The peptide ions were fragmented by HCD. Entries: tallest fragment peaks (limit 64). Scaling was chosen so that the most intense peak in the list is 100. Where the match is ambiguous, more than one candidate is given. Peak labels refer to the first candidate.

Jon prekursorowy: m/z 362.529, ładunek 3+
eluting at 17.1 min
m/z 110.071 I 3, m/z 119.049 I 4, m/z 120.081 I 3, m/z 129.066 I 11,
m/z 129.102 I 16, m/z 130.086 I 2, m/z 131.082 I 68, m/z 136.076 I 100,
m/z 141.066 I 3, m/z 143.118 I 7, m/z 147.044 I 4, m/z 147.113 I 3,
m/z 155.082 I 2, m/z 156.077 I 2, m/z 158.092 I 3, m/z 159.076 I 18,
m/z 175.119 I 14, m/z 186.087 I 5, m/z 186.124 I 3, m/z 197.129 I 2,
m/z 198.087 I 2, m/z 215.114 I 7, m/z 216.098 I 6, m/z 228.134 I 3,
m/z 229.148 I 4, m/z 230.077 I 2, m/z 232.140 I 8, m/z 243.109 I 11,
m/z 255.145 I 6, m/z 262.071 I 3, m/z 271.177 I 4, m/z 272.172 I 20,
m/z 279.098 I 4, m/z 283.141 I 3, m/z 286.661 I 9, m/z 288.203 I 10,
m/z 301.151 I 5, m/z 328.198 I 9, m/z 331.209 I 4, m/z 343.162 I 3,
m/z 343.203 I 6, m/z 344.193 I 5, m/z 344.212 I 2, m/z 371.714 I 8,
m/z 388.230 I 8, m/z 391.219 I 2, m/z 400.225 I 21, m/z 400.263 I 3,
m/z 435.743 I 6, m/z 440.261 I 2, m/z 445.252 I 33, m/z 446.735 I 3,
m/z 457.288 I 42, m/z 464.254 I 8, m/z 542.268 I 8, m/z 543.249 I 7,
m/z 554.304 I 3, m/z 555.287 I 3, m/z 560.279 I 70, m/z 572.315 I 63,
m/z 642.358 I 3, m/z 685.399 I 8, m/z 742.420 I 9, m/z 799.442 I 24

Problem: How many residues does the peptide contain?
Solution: 12 residues.

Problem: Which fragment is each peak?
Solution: 175.119 y1 | 272.172 y2 | 400.263 y3 | 457.288 y4 | 229.148 y4 2+ | 572.315 y5 | 286.661 y5 2+ | 685.399 y6 | 343.203 y6 2+ | 742.420 y7 | 371.714 y7 2+ | 799.442 y8 | 400.225 y8 2+ | 435.743 y9 2+ | 464.254 y10 2+ | 159.076 b2 | 216.098 b3 | 158.092 y1-NH3 | 255.145 y2-NH3 | 440.261 y4-NH3 | 554.304 y5-H2O | 555.287 y5-NH3 | 391.219 y8-H2O 2+ | 141.066 b2-H2O | 198.087 b3-H2O | 131.082 a2 | 129.066 internal-AG | 186.087 internal-GAG | 186.124 internal-GK | 228.134 internal-GGI | 243.109 internal-GAGG | 301.151 internal-DGK | 343.162 internal-GGID

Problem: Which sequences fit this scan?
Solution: SAGAGGIDGKPR
Chance of being right: 99%

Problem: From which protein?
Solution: Mitochondrial 2-oxoglutarate/malate carrier protein (SLC25A11, Q02978), residues 6 to 17.

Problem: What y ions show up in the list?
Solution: y1, y2, y3, y4, y5, y6, y7, y8, y9 and y10.